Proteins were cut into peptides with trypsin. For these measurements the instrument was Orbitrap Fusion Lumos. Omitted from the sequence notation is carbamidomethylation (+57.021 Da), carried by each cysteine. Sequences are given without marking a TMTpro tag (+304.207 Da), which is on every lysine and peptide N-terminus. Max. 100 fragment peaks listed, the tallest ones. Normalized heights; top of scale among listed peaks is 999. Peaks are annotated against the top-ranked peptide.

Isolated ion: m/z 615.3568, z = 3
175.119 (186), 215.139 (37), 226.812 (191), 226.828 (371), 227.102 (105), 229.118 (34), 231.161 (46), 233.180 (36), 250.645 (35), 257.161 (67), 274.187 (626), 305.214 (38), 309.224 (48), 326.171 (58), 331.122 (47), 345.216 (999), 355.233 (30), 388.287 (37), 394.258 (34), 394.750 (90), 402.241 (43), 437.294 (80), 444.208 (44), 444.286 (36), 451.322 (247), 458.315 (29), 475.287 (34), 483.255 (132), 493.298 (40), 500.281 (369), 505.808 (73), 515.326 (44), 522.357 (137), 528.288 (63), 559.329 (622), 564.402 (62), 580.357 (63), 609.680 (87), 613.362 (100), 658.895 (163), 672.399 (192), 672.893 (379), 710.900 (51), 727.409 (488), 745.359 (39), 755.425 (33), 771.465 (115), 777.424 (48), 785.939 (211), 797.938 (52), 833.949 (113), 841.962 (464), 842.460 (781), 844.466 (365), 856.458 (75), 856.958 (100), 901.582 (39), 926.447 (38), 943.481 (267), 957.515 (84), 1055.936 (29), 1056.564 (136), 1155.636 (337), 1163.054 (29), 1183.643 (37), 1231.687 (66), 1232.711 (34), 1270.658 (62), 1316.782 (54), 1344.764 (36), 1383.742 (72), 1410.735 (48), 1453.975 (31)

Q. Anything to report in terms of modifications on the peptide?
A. No, there is none to report.

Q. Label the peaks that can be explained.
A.
175.119	y1
274.187	y2
500.281	y4
250.645	y4++
613.362	y5
727.409	y6
943.481	y8
1056.564	y9
1155.636	y10
1270.658	y11
1383.742	y12
231.161	b1++
345.216	b3++
394.750	b4++
901.582	b5
559.329	b7++
1231.687	b8
672.893	b9++
785.939	b11++
257.161	y2-NH3
483.255	y4-NH3
926.447	y8-NH3
672.399	b3-NH3
771.465	b4-NH3
493.298	b6-NH3++
777.424	b11-NH3++
609.680	parent-NH3+++
215.139	internal LT
227.102	internal PE
229.118	internal ID
326.171	internal PEV
331.122	internal TDN
444.208	internal LTDN
305.214	cleaved tag

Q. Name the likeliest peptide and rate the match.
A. RIDVLTDNLPEVR
How sure: confident

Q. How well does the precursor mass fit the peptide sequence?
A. The computed m/z is 615.3569; the error is therefore -0.1 ppm.

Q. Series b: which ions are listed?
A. b1, b3, b4, b5, b7, b8, b9 and b11.

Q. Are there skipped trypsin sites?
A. The enzyme failed to cut after R1, giving a count of 1.